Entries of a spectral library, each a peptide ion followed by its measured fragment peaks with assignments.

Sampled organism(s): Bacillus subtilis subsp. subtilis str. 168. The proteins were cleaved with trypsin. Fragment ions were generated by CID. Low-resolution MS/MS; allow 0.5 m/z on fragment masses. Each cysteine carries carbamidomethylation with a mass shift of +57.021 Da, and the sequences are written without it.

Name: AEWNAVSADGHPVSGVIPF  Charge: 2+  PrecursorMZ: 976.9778
'376.3': 6 y3+
'420.2': 3
'619.5': 3 y6+
'626.4': 3
'654.5': 3 b6-NH3+
'671.5': 4 b6+
'740.1': 5
'753.6': 3
'775.7': 8
'780.7': 5
'781.6': 6
'789.4': 12 b16++
'790.1': 7
'791.5': 3
'796.7': 5
'815.6': 3 y8+
'828.8': 10
'829.7': 3
'830.6': 5
'831.9': 7
'832.9': 3
'837.5': 8
'846.3': 38 b17++
'862.5': 4
'877.3': 3
'886.2': 4
'894.6': 9 b18++
'905.5': 3
'911.8': 11
'924.9': 6
'933.6': 3
'941.6': 3 y18++
'942.8': 3
'944.6': 4 b9+
'945.9': 6
'946.6': 7
'950.3': 5
'951.3': 3
'955.0': 6
'955.8': 4
'959.4': 16
'960.1': 4
'960.8': 4
'1009.6': 3 y10+
'1020.6': 3
'1031.7': 4
'1124.6': 4 y11+
'1125.8': 3 y11+ iso1
'1127.7': 4
'1130.9': 3
'1131.7': 3
'1132.7': 4
'1138.6': 3 b11+
'1195.8': 3 y12+
'1196.8': 3
'1282.7': 14 y13+
'1283.9': 8 y13+ iso1
'1334.7': 9 b13+
'1335.8': 8 b13+ iso1
'1381.8': 4 y14+
'1577.9': 19 b16+
'1578.9': 10 b16+ iso1
'1690.9': 100 b17+
'1692.0': 70 b17+ iso1
How sure: very strong